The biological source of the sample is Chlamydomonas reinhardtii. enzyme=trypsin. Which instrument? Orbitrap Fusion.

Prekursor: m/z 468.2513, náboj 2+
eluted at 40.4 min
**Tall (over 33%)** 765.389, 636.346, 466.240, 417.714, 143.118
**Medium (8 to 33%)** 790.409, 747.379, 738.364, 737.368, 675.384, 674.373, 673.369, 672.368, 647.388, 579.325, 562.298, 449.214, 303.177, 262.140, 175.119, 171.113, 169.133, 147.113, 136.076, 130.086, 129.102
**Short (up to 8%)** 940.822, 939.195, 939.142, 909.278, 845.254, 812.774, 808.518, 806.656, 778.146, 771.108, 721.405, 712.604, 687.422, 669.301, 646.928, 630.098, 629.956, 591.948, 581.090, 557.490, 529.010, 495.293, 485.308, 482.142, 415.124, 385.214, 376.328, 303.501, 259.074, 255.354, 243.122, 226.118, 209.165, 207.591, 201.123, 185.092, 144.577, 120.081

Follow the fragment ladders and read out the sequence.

The 2+ precursor at m/z 468.2513 corresponds to a neutral mass of 934.488 Da.

Reading the y ions from the C-terminus, with water plus a proton (19.018) as the start:
y1 175.119: +156.101 = R
y2 303.177: +128.058 = Q
y3 466.240: +163.063 = Y
y4 579.325: +113.085 = L/I
y5 636.346: +57.021 = G
y6 765.389: +129.043 = E
Whole peptide (MH+) minus the last y ion: 170.11 = tentatively A + V, or G + L/I, order unknown

Reading, N- to C-terminus: [gap 170.11]EGLYQR (unresolved stretches are given as masses). Each L may be isoleucine.

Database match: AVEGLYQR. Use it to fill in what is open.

- AV: calculated 170.106, observed 170.11
Total: 934.487 Da calculated, 934.488 Da from the precursor.

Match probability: 0.99
Matched peaks:
| m/z | ion |
|---|---|
| 175.119 | y1 |
| 303.177 | y2 |
| 466.240 | y3 |
| 579.325 | y4 |
| 636.346 | y5 |
| 765.389 | y6 |
| 171.113 | b2 |
| 449.214 | y3-NH3 |
| 562.298 | y4-NH3 |
| 747.379 | y6-H2O |
| 143.118 | a2 |
| 136.076 | Y immonium |